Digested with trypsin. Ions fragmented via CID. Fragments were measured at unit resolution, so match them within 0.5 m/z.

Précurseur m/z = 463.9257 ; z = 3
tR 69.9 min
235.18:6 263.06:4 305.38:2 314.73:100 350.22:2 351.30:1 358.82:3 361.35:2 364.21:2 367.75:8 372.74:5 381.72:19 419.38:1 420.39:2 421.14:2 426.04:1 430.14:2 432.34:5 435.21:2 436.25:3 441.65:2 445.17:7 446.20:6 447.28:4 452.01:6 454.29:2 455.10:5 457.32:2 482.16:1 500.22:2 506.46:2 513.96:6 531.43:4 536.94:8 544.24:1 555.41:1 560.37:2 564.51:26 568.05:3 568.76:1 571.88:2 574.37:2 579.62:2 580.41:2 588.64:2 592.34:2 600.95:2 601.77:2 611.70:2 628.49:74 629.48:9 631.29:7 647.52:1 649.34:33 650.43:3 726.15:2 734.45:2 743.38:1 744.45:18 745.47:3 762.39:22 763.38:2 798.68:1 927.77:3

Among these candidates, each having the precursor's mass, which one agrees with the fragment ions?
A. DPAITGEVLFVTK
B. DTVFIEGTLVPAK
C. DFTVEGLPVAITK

C: DFTVEGLPVAITK. Matching b and y ions: 1 for A, 4 for B and 14 for C.

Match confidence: very strong
What each peak is: 432.34: y4+, 531.43: y5+ +V, 628.49: y6+ +P, 314.73: y6++, 513.96: y10++, 564.51: y11++ +T, 263.06: b2+ +DF, 592.34: b5+ +TVE, 649.34: b6+ +G, 762.39: b7+ +L, 381.72: b7++, 445.17: b4-H2O+, 631.29: b6-H2O+, 744.45: b7-H2O+, 372.74: b7-H2O++, 235.18: a2+, 629.48: y6+ iso1, 650.43: b6+ iso1, 745.47: b7-H2O+ iso1, 763.38: b7+ iso1